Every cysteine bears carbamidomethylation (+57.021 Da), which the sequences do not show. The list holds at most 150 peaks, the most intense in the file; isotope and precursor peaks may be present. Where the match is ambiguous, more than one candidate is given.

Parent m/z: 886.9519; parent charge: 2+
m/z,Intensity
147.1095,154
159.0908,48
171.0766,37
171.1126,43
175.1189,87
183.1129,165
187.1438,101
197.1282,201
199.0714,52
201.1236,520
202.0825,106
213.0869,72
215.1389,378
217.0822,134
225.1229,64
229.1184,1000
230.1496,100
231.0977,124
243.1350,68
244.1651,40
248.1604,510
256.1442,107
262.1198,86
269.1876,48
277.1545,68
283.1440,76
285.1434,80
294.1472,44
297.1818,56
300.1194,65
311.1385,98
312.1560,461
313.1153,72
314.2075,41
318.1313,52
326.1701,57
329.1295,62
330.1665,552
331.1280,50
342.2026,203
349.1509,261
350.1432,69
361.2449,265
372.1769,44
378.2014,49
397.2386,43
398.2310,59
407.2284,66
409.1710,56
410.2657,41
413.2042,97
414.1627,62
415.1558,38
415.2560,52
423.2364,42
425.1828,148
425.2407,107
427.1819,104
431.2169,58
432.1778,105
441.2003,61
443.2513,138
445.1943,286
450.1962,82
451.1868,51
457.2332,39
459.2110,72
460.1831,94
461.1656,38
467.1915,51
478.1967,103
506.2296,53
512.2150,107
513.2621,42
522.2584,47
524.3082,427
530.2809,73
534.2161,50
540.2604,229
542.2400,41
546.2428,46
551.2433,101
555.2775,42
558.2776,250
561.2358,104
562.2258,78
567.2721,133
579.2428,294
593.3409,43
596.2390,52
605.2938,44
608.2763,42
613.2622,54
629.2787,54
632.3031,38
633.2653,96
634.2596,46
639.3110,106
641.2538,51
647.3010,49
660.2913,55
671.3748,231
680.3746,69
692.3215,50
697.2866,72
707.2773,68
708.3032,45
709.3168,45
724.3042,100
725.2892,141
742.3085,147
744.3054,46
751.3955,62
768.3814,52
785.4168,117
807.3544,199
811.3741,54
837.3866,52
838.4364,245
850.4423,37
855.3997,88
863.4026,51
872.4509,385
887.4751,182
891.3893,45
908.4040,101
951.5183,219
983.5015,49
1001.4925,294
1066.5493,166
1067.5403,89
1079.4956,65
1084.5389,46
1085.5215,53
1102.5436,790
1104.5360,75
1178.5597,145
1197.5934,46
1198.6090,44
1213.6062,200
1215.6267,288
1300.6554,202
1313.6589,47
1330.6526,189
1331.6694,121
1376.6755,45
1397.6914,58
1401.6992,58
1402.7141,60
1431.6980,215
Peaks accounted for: [(248.1604, "y2"), (361.2449, "y3"), (524.3082, "y4"), (671.3748, "y5"), (785.4168, "y6"), (872.4509, "y7"), (1001.4925, "y8"), (1215.6267, "y10"), (1330.6526, "y11"), (1431.6980, "y12"), (229.1184, "b2"), (342.2026, "b3"), (443.2513, "b4"), (558.2776, "b5"), (230.1496, "y2-H2O"), (1084.5389, "y9-H2O"), (1085.5215, "y9-NH3"), (425.2407, "b4-H2O"), (201.1236, "a2"), (314.2075, "a3"), (415.2560, "a4"), (530.2809, "a5"), (187.1438, "LT-CO internal"), (197.1282, "LT-H2O internal"), (199.0714, "TD-H2O internal"), (202.0825, "SN internal"), (213.0869, "TE-H2O internal"), (215.1389, "LT internal"), (217.0822, "TD internal"), (231.0977, "TE internal"), (262.1198, "NF internal"), (277.1545, "YI internal"), (283.1440, "FY-CO internal"), (300.1194, "TES-H2O internal"), (311.1385, "FY internal"), (312.1560, "DLT-H2O internal"), (313.1153, "ESN-H2O internal"), (318.1313, "TES internal"), (330.1665, "DLT internal"), (331.1280, "ESN internal"), (349.1509, "SNF internal"), (378.2014, "YIT internal"), (425.1828, "NFY internal"), (431.2169, "TDIT internal"), (445.1943, "DLTD internal"), (459.2110, "DITE internal"), (478.1967, "ESNF internal"), (512.2150, "SNFY internal")]
Proposed sequence: LDLTDITESNFYITK
Estimated confidence: 0.99
Also possible: none found
Modified residues: none | Theoretical neutral mass: 1771.8880 Da | Backbone bonds with an ion: 11 of 14 | Residues the ladder does not order: L1-D2, I6-T7, T14-K15

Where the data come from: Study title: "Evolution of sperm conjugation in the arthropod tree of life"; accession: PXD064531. The digestion used trypsin. Acquired on Orbitrap Fusion Lumos.